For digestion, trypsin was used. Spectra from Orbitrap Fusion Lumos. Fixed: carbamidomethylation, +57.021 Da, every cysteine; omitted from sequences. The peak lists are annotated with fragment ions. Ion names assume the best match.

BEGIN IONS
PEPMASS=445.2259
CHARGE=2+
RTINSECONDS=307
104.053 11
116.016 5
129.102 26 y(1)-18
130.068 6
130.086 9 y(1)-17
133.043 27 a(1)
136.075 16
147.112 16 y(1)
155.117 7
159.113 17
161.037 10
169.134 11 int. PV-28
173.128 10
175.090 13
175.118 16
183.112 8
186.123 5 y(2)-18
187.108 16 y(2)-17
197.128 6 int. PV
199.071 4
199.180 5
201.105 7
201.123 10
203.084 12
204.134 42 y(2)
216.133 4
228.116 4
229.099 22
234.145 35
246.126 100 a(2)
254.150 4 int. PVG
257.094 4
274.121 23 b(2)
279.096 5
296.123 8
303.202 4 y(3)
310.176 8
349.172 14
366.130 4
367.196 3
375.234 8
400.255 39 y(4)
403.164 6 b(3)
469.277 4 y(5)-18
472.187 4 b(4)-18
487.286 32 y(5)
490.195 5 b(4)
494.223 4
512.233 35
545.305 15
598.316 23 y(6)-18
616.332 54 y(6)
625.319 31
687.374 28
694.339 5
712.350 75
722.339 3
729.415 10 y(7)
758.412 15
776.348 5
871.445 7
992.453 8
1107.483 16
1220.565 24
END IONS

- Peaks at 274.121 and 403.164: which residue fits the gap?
  A residue mass of 129.043, that of glutamate (E), matches the observed gap of 129.043.

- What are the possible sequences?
  CLESPVGK (near certain, 99%)

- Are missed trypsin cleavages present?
  Count: 0.